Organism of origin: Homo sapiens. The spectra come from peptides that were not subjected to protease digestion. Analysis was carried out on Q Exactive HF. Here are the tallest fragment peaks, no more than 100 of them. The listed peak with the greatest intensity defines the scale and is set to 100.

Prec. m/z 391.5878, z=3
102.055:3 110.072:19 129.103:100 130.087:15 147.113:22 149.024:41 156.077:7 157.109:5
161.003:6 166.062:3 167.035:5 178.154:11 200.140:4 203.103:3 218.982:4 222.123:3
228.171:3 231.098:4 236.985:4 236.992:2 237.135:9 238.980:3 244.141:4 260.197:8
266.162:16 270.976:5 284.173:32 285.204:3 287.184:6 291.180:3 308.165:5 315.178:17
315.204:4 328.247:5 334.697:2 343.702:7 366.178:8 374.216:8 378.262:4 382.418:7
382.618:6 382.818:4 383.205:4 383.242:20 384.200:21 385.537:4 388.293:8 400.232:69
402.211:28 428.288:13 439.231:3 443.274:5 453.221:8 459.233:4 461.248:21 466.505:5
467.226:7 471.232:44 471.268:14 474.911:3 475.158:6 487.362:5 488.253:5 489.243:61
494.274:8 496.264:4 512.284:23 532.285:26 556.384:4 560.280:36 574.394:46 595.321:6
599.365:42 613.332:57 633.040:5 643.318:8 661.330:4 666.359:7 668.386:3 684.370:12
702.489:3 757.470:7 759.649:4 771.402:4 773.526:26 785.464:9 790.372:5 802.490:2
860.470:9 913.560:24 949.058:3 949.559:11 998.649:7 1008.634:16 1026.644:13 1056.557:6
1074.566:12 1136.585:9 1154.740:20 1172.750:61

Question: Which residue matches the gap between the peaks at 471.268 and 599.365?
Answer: Taking the difference yields 128.097, in agreement with lysine (K), residue mass 128.095.

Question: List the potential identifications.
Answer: RKDAKSVKIK
Probability: 99%

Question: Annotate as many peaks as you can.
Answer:
129.103  y(1)-H2O
130.087  y(1)-NH3
147.113  y(1)
260.197  y(2)
285.204  b(2)
291.180  b(5)-H2O++
315.204  int. KSV
334.697  b(6)-H2O++
343.702  b(6)++
378.262  y(7)-H2O++
383.205  b(3)-NH3
388.293  y(3)
400.232  b(3)
428.288  int. SVKI
443.274  a(4)
471.268  b(4)
487.362  y(4)
556.384  y(5)-H2O
574.394  y(5)
599.365  b(5)
668.386  b(6)-H2O
702.489  y(6)
757.470  a(7)
773.526  y(7)
785.464  b(7)
913.560  b(8)
998.649  a(9)
1008.634  b(9)-H2O
1026.644  b(9)
1172.750  precursor

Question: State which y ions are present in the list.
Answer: y1, y2, y3, y4, y5, y6 and y7.

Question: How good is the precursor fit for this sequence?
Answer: The calculated value is m/z 391.5873, and the resulting error is +1.3 ppm.

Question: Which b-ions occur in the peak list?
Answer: b2, b3, b4, b5, b6, b7, b8 and b9.